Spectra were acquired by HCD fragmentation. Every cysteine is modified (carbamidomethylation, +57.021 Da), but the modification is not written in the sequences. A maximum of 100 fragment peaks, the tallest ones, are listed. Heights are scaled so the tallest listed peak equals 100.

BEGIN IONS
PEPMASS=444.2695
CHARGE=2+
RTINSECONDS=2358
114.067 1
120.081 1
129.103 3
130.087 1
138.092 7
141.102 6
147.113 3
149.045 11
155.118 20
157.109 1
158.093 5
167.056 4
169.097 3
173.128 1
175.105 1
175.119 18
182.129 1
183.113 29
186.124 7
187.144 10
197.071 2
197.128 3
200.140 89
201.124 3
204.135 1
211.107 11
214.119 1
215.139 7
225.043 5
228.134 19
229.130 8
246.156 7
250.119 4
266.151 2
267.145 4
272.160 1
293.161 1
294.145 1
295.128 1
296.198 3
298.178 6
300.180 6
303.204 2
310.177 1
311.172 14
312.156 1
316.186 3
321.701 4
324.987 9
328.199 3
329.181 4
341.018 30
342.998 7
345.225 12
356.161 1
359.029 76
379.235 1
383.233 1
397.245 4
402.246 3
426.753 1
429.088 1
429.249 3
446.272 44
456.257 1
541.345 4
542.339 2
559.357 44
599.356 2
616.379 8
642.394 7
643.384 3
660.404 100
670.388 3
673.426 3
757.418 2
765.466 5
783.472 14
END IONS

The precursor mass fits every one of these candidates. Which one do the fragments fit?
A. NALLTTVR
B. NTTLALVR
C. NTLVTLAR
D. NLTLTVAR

NLTLTVAR, candidate D. Matched b and y ions per candidate: 1 for A, 1 for B, 5 for C and 8 for D.

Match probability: 0.99
Explained peaks: 175.119 y1; 246.156 y2; 345.225 y3; 446.272 y4; 559.357 y5; 660.404 y6; 228.134 b2; 329.181 b3; 157.109 y1-H2O; 158.093 y1-NH3; 229.130 y2-NH3; 328.199 y3-NH3; 429.249 y4-NH3; 541.345 y5-H2O; 643.384 y6-NH3; 321.701 y6-H2O²⁺; 211.107 b2-NH3; 311.172 b3-H2O; 312.156 b3-NH3; 200.140 a2; 173.128 int. TV-CO; 183.113 int. TV-H2O; 187.144 int. LT-CO; 197.128 int. LT-H2O; 201.124 int. TV; 215.139 int. LT; 272.160 int. TVA; 298.178 int. TLT-H2O; 316.186 int. TLT